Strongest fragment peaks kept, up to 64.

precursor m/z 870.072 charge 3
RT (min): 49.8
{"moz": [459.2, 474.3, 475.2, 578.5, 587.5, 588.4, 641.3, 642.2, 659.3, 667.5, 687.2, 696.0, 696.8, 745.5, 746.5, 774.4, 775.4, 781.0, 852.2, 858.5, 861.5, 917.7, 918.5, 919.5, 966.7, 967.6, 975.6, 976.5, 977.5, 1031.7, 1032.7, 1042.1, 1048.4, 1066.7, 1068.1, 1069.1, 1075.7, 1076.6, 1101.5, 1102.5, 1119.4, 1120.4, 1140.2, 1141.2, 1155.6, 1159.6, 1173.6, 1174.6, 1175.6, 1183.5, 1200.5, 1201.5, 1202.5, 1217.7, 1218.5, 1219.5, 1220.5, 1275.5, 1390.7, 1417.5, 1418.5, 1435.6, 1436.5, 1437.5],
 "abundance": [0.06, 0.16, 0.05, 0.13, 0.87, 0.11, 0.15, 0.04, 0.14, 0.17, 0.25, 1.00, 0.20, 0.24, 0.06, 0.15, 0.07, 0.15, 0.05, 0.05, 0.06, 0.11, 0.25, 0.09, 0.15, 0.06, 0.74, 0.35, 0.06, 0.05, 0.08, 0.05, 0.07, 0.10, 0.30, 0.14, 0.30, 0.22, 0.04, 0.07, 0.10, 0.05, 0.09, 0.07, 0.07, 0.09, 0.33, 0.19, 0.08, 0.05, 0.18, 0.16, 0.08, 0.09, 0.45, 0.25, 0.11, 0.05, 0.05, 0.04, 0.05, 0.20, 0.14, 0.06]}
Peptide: AAGAM(+15.99)AGAAGGSGAGGSGGASGSGPSGLGSGSKK
ID confidence: 0.60
Peak identities: 917.7 (y10) | 459.2 (y10²⁺) | 1390.7 (y17) | 696.0 (y17²⁺) | 641.3 (y25³⁺) | 1218.5 (b17) | 1275.5 (b18) | 1101.5 (y13-NH3) | 1200.5 (b17-H2O) | 861.5 (a12) | 1201.5 (b17-H2O iso1) | 1219.5 (b17 iso1)

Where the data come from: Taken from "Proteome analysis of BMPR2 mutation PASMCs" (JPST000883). Sample origin: Mus musculus. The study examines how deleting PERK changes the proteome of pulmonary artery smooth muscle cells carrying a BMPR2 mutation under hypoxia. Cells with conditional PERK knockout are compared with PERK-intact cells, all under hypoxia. Sample details: material: pulmonary artery smooth muscle cells; treatment: hypoxia. Digest: trypsin. Acquisition was done on Orbitrap Fusion ETD. Fragments were measured at unit resolution, so match them within 0.5 m/z.